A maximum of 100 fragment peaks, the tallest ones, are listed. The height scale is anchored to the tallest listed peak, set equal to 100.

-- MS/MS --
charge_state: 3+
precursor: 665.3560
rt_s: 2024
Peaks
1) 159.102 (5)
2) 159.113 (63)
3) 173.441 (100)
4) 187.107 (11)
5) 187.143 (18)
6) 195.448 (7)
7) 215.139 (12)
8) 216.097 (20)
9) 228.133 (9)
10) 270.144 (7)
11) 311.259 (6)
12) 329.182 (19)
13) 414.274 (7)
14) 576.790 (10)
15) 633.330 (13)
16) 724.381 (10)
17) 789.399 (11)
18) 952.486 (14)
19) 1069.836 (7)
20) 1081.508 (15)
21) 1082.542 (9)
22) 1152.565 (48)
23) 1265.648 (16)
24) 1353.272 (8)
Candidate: SVTITNLIAEDLSNKGYR
Posterior probability: 90%
Molecular formula: C86H144N24O30
Mass error: -0.9 ppm
Share of listed intensity explained: 64%
Backbone bonds with an ion: 6 of 17
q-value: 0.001
Protein: Nucleotide-binding protein CD630_34000 (CD630_34000, Q180P8)
Neutral mass: 1993.046 Da
Order taken from the database: S1-V2, T3-L7, D11-L12, S13-R18
Ion assignments: 159.113 [a2]; 187.107 [b2]; 187.143 [int TI-CO]; 215.139 [int TI]; 216.097 [int TN]; 228.133 [int NL]; 270.144 [b3-H2O]; 329.182 [int ITN]; 576.790 [y10++]; 633.330 [y11++]; 724.381 [y6]; 952.486 [y8]; 1081.508 [y9]; 1152.565 [y10]; 1265.648 [y11]

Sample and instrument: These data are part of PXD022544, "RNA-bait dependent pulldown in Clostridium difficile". The biological material was derived from Clostridioides difficile 630. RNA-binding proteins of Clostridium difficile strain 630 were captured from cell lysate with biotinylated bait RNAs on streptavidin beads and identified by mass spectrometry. Digestion: trypsin. Precursors were fragmented using HCD; instrument: Orbitrap Fusion.